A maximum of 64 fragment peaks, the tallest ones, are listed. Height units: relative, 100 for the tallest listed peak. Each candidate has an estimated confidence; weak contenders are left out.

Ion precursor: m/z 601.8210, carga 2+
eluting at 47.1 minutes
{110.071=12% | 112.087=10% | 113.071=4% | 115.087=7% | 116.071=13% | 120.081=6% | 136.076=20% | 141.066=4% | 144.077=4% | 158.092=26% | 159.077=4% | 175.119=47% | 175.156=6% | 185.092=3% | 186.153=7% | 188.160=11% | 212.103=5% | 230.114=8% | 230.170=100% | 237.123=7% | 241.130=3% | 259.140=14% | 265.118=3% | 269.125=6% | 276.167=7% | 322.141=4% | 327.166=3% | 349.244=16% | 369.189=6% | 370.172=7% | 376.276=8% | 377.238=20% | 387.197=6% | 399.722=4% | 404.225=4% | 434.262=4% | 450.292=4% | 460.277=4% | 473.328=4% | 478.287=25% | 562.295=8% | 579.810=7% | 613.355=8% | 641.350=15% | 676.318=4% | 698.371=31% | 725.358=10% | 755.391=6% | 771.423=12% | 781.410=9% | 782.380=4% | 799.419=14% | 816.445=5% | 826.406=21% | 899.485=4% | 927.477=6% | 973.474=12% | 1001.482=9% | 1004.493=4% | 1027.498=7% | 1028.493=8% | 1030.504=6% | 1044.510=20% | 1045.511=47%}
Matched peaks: {"175.119": "y1", "276.167": "y2", "404.225": "y3", "562.295": "y5", "725.358": "y6", "826.406": "y7", "377.238": "b1", "478.287": "b2", "641.350": "b3", "698.371": "b4", "799.419": "b5", "927.477": "b6", "158.092": "y1-NH3", "259.140": "y2-NH3", "387.197": "y3-NH3", "460.277": "b2-H2O", "781.410": "b5-H2O", "349.244": "a1", "450.292": "a2", "613.355": "a3", "771.423": "a5", "899.485": "a6", "141.066": "int. GT-H2O", "159.077": "int. GT", "212.103": "int. TQ-H2O", "230.114": "int. TQ", "237.123": "int. TY-CO", "265.118": "int. TY", "322.141": "int. TYG", "112.087": "immonium R-NH3", "120.081": "immonium F", "136.076": "immonium Y", "230.170": "intact tag"}
Peptide: [TMT6plex]-FTYGTQTR
Chance of being right: 99%
Chemical formula: C51[13C]4H84N13[15N]O16; Calculated monoisotopic mass: 1201.6294 Da; Precursor error: -1.6 ppm; Backbone bonds with an ion: 7 of 7; Organism: Homo sapiens; Measured neutral mass: 1201.627 Da

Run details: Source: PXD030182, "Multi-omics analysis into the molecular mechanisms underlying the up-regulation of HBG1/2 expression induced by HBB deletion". The sample under study is from Homo sapiens. Experimental condition: strain: HUDEP2; material: cells; mixed conditions: wild type and HBB knockout. For digestion, trypsin was used. Fragmentation: HCD; instrument: LTQ Orbitrap.